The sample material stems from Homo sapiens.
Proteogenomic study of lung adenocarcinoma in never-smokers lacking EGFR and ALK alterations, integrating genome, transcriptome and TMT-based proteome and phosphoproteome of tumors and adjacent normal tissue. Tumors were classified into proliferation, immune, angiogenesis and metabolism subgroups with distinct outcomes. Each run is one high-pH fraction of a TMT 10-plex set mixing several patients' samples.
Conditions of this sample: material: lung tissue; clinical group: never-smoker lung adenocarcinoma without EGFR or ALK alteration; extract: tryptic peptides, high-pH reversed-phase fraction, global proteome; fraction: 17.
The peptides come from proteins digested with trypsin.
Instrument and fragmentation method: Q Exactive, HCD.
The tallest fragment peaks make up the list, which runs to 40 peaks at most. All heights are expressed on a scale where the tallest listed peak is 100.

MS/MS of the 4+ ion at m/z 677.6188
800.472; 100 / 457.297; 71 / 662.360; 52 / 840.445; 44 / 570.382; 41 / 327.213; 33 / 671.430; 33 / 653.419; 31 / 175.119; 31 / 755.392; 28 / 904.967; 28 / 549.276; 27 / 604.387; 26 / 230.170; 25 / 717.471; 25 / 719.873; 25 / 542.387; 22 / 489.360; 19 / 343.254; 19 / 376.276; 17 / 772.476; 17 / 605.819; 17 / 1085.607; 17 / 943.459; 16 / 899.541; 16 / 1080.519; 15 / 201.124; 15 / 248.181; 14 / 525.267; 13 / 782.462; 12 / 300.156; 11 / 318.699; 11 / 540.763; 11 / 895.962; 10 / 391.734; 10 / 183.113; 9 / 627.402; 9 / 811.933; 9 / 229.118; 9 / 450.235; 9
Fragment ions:
175.119  y1+ +R
549.276  y9++
605.819  y10++ +I
662.360  y11++ +L
719.873  y12++ +D
755.392  y13++ +A
811.933  y14++ +L
840.445  y15++ +G
904.967  y16++ +E
343.254  b1+ +[+229.1629]-L
457.297  b2+ +N
570.382  b3+ +L
671.430  b4+ +T
800.472  b5+ +E
899.541  b6+ +V
1085.607  b8+ +EG
943.459  y8-NH3+
1080.519  y9-NH3+
540.763  y9-NH3++
895.962  y16-H2O++
653.419  b4-H2O+
782.462  b5-H2O+
542.387  a3+
772.476  a5+
201.124  int. EV-CO
229.118  int. EV
300.156  int. EGL
230.170  cleaved tag
Candidate: [+229.1629]-LNLTEVEGLADLIHAETEAQRR [0.99]
PTMs: a TMT 6/10/11-plex tag on the N-terminus; Chemical formula: C113[13C]4H196N33[15N]O39; Calculated mass: 2706.4503 Da; Error: -1.6 ppm; Bonds covered: 14 of 21; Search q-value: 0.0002; Protein match: 5-taurinomethyluridine-[tRNA] synthase subunit GTPB3, mitochondrial (GTPBP3, Q969Y2); Residues: 153-174; Precursor neutral mass: 2706.446 Da; Order not fixed by the main ion series: H14-R21